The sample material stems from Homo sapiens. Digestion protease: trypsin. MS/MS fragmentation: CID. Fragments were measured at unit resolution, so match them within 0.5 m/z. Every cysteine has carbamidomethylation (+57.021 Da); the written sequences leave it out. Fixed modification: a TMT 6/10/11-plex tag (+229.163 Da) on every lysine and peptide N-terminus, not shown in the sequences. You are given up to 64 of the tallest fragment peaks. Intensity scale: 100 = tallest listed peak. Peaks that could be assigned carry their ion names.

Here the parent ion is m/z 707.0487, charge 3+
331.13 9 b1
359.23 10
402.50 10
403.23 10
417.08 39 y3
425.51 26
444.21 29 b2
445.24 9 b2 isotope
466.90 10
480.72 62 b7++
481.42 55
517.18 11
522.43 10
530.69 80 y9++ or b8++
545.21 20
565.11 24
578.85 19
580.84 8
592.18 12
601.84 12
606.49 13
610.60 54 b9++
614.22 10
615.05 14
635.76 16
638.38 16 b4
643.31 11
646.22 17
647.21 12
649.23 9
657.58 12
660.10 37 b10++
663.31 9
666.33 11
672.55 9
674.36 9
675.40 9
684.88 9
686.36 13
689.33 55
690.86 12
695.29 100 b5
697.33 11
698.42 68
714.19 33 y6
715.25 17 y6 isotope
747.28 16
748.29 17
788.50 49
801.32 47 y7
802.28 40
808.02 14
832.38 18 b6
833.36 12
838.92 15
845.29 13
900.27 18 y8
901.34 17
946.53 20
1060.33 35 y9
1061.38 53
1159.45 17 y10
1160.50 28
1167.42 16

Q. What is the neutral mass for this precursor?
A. First m/z − 1.00728, then × 3: 2118.124 Da.

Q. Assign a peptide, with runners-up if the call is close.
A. TIPPGHQVCVSPTVNQR
Confidence: very high, 99%